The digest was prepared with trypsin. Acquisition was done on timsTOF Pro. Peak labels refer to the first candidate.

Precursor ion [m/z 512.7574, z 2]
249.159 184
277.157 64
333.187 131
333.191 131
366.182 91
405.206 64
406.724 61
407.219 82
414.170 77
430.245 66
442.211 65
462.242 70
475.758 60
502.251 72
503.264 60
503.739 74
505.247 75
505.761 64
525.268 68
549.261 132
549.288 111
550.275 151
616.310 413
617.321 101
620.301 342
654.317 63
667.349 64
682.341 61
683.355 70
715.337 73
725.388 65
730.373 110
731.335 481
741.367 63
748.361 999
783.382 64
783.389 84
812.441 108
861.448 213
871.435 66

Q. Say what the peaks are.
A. y2 (333.191) | y3 (462.242) | y4 (549.261) | y5 (620.301) | y6 (748.361) | y7 (861.448) | b2 (277.157) | b3 (405.206) | y6-NH3 (731.335) | a2 (249.159)

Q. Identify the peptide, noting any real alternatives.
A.
* YIQASEWK, probability 99%